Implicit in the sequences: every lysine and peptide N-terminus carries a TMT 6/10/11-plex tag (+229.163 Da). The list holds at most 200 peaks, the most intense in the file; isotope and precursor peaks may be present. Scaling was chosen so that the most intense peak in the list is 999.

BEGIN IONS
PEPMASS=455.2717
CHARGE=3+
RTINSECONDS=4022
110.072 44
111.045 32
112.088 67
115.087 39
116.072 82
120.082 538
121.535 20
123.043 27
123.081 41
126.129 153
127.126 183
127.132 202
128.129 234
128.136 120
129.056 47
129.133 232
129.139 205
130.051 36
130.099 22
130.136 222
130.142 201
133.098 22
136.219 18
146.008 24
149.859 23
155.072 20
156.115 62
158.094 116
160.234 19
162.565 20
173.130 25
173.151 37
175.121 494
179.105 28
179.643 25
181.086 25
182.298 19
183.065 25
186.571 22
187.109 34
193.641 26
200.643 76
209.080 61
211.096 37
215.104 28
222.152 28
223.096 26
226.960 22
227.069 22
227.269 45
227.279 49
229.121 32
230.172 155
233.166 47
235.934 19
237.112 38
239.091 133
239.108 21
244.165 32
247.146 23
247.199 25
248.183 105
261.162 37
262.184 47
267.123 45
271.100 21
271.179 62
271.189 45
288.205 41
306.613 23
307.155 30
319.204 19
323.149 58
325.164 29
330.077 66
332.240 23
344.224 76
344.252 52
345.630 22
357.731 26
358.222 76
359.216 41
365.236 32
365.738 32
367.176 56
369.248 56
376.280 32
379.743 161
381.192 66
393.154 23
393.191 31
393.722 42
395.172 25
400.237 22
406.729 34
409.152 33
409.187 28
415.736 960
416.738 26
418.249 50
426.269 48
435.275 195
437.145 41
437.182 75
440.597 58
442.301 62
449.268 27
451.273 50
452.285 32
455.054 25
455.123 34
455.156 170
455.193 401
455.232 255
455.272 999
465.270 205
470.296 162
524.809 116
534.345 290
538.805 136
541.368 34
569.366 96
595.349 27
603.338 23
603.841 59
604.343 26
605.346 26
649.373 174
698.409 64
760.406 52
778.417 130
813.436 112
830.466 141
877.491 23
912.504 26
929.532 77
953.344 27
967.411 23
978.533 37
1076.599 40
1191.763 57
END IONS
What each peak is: 175.121 -> y1+ +R; 288.205 -> y2+ +L; 435.275 -> y3+ +F; 534.345 -> y4+ +V; 649.373 -> y5+ +D; 778.417 -> y6+ +E; 877.491 -> y7+ +V; 978.533 -> y8+ +T; 193.641 -> b1++ +R; 244.165 -> b2++ +T; 358.222 -> b4++ +VE; 830.466 -> b5+ +D; 415.736 -> b5++; 929.532 -> b6+ +V; 465.270 -> b6++; 1076.599 -> b7+ +F; 538.805 -> b7++; 595.349 -> b8++ +L; 158.094 -> y1-NH3+; 271.179 -> y2-NH3+; 418.249 -> y3-NH3+; 760.406 -> y6-H2O+; 470.296 -> b2-NH3+; 569.366 -> b3-NH3+; 698.409 -> b4-NH3+; 813.436 -> b5-NH3+; 406.729 -> b5-H2O++; 912.504 -> b6-NH3+; 449.268 -> prec-H2O+++; 455.272 -> prec+++; 187.109 -> int DV-CO; 215.104 -> int DV; 229.121 -> int VE; 233.166 -> int FL-CO; 247.146 -> int VF; 261.162 -> int FL; 112.088 -> imm(R-NH3); 120.082 -> imm(F); 230.172 -> tag ion; 126.129 -> reporter ion; 127.126 -> reporter ion; 127.132 -> reporter ion; 128.129 -> reporter ion; 128.136 -> reporter ion; 129.133 -> reporter ion; 129.139 -> reporter ion; 130.136 -> reporter ion; 130.142 -> reporter ion
Ranking:
1. RTVEDVFLR: 99%
Modified residues: only the fixed ones
Mass error: +8.1 ppm
Intensity explained: 63%
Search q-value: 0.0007
From protein: Small ribosomal subunit protein uS3m (MRPS24, Q96EL2)
Taxon: Homo sapiens
Observed mass: 1362.793 Da
Specificity: one end was not made by the enzyme
Order not shown by the fragments: none

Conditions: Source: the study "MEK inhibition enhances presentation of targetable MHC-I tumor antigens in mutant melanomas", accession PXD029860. Species sampled: Homo sapiens. MHC-I peptide immunoprecipitation from melanoma cell lines treated with MEK inhibitors (binimetinib or trametinib), multiplexed quantitative LC-MS/MS on Orbitrap Q Exactive HF-X or Orbitrap Exploris 480. Recorded for this sample: strain: SK-MEL-28; material: melanoma cells. Proteins were subjected to digestion with trypsin. Data were collected with HCD fragmentation on Orbitrap Exploris 480.